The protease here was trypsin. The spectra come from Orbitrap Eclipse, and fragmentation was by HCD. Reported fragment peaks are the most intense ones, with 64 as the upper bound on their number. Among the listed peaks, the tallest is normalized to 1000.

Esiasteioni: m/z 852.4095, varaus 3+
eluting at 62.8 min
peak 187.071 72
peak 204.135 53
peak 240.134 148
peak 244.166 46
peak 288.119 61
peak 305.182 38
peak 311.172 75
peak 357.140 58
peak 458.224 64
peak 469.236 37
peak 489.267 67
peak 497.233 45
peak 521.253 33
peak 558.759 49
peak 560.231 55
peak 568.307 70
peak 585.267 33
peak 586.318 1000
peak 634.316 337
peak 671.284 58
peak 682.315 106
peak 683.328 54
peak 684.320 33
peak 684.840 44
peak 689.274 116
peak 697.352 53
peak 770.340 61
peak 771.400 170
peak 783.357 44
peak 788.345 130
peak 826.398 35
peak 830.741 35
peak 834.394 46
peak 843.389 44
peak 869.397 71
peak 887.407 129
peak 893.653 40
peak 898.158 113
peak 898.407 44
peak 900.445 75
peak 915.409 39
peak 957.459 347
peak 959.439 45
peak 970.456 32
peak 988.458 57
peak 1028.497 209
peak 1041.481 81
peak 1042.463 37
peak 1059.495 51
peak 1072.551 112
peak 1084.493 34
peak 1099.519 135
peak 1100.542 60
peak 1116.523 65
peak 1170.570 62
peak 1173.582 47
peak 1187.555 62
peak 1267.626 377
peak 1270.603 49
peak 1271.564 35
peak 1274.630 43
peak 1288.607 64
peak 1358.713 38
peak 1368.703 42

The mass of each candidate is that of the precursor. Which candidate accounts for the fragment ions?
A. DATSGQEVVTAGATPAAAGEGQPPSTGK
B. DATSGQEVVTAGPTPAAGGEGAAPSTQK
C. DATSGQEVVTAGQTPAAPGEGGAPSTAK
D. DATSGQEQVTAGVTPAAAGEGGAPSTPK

DATSGQEVVTAGATPAAAGEGQPPSTGK, choice A.

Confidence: near certain, 99%
Peak annotations: y6 (586.318) | y14 (1267.626) | y10 (957.459) | y14 2+ (634.316) | y11 (1028.497) | y8 (771.400) | internal PAA (240.134) | b8 (788.345) | b9 (887.407) | b7 (689.274) | b11-H2O (1041.481) | y9 (900.445) | internal PAAA (311.172) | b2 (187.071) | b9-H2O (869.397) | y6-H2O (568.307) | y5 (489.267) | b12 (1116.523) | b14 (1288.607) | y13 (1170.570) | b13 (1187.555) | b3 (288.119) | b8-H2O (770.340) | b4-H2O (357.140) | b10 (988.458) | b6 (560.231) | y2 (204.135) | y7-NH3 (697.352) | b11 (1059.495) | b14-H2O (1270.603) | internal PAAAGE (497.233) | y15 2+ (684.840) | y3 (305.182) | b11-NH3 (1042.463) | y19-NH3 2+ (826.398) | b14-NH3 (1271.564) | b10-H2O (970.456)